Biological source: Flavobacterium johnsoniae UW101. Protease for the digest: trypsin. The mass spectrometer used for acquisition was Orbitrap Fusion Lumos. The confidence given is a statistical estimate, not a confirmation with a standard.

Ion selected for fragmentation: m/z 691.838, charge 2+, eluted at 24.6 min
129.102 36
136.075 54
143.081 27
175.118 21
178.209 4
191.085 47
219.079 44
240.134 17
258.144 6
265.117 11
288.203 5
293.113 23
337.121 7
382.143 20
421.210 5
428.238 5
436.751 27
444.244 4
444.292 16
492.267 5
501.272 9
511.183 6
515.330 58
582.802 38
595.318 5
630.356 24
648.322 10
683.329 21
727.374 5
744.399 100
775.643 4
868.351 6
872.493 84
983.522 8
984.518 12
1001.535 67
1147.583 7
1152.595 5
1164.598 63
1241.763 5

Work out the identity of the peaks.
175.12 = y1 +R, 288.20 = y2 +I, 444.29 = y4 +GV, 515.33 = y5 +A, 630.36 = y6 +D, 744.40 = y7 +N, 872.49 = y8 +K, 436.75 = y8²⁺, 1001.54 = y9 +E, 501.27 = y9²⁺, 1164.60 = y10 +Y, 582.80 = y10²⁺, 648.32 = y11²⁺ +M, 219.08 = b2 +SM, 382.14 = b3 +Y, 511.18 = b4 +E, 868.35 = b7 +KND, 727.37 = y7-NH3, 428.24 = y8-NH3²⁺, 983.52 = y9-H2O, 984.52 = y9-NH3, 492.27 = y9-H2O²⁺, 1147.58 = y10-NH3, 191.09 = a2, 683.33 = parent-NH3²⁺, 240.13 = internal EK-H2O, 258.14 = internal EK, 265.12 = internal YE-CO, 293.11 = internal YE, 421.21 = internal YEK, 136.08 = imm(Y)

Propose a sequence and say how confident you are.
SMYEKNDAGVIR - confident

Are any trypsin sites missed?
Yes, 1; the enzyme did not cut after K5.

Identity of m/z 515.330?
The ion at m/z 515.330 is y5, corresponding to the last 5 residues (AGVIR), charge 1+.

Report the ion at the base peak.
m/z 744.399 is due to y7, that is, the last 7 residues (NDAGVIR), charge 1+.